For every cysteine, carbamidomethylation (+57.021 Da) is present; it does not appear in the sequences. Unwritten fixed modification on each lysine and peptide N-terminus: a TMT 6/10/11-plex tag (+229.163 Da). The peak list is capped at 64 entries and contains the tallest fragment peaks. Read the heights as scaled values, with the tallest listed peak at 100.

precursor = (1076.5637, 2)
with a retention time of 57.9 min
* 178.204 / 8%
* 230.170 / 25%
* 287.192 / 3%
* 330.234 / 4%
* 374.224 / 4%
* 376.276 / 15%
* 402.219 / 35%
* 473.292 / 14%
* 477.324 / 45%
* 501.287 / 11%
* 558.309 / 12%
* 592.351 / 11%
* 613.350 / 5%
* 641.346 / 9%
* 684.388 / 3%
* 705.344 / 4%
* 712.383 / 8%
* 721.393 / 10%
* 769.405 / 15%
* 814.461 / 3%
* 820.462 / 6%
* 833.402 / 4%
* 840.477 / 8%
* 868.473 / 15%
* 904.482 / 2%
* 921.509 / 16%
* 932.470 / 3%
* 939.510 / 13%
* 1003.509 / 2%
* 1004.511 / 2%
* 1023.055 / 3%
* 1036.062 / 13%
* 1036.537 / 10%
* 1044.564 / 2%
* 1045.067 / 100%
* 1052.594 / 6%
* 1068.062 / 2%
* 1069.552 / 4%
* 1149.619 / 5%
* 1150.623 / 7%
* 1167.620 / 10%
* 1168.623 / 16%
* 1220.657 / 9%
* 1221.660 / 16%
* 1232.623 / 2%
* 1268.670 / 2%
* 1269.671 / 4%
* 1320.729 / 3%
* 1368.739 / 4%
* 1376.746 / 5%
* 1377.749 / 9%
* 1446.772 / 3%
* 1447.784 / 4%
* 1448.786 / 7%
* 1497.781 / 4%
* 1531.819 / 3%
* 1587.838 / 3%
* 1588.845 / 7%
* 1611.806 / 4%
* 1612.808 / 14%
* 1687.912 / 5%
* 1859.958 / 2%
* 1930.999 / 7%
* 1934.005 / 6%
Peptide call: GDVGM(ox)AGVAIDTVEDTK 0.99
Modifications: oxidation on M5 | Formula: C85[13C]8H156N20[15N]2O33S | Calculated mass: 2151.1135 Da | Bond coverage: 16 of 16 | Precursor neutral mass: 2151.113 Da | Order taken from the database: none
Assigned peaks: tag ion at 230.170, b1 at 287.192, a2 at 374.224, y1 at 376.276, b2 at 402.219, a3 at 473.292, y2 at 477.324, b3 at 501.287, b4 at 558.309, y3 at 592.351, b5-CH4SO at 641.346, b5 at 705.344, b6-CH4SO at 712.383, y4 at 721.393, b7-CH4SO at 769.405, y5 at 820.462, b7 at 833.402, b8-CH4SO at 868.473, y6-NH3 at 904.482, y6 at 921.509, b8 at 932.470, b9-CH4SO at 939.510, b9 at 1003.509, b9 iso1 at 1004.511, y7 at 1036.537, precursor-CH4SO++ at 1044.564, b10-CH4SO at 1052.594, y8 at 1149.619, y8 iso1 at 1150.623, b11-CH4SO at 1167.620, y9 at 1220.657, b12-CH4SO at 1268.670, y11 at 1376.746, y12 at 1447.784, y14-CH4SO at 1587.838, b15-CH4SO at 1611.806

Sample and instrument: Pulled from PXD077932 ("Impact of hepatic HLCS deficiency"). Sample origin: Mus musculus. Recorded for this sample: run type: fraction series; material: liver; genotype: Hlcs floxed; time: 24 h fasted; tmt mix: eGFP-injected control and iCre-injected Hlcs liver knockout; fraction: 21. Proteolysis was carried out with trypsin. Acquisition details: instrument Orbitrap Fusion Lumos, fragmentation HCD.